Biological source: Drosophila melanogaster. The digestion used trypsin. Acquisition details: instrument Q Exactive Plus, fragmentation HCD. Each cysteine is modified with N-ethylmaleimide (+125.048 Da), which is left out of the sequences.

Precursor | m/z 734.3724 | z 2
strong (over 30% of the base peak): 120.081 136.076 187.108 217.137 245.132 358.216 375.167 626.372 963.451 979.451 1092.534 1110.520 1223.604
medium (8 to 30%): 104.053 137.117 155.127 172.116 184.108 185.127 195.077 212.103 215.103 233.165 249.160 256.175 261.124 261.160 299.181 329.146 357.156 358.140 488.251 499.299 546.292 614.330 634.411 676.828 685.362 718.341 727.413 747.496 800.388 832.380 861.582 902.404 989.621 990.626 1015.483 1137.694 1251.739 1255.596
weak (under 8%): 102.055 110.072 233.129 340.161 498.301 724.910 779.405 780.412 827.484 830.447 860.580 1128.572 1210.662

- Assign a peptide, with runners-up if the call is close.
  * MLLFYDGETVSGK[Label:13C(6)15N(2)] (prob. 99%)

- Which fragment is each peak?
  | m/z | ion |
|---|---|
| 155.127 | y1 |
| 299.181 | y3 |
| 499.299 | y5 |
| 685.362 | y7 |
| 800.388 | y8 |
| 963.451 | y9 |
| 1110.520 | y10 |
| 1223.604 | y11 |
| 245.132 | b2 |
| 358.216 | b3 |
| 137.117 | y1-H2O |
| 217.137 | a2 |
| 187.108 | internal VS |
| 233.165 | internal LF-CO |
| 261.160 | internal LF |
| 102.055 | imm(E) |
| 104.053 | imm(M) |
| 120.081 | imm(F) |
| 136.076 | imm(Y) |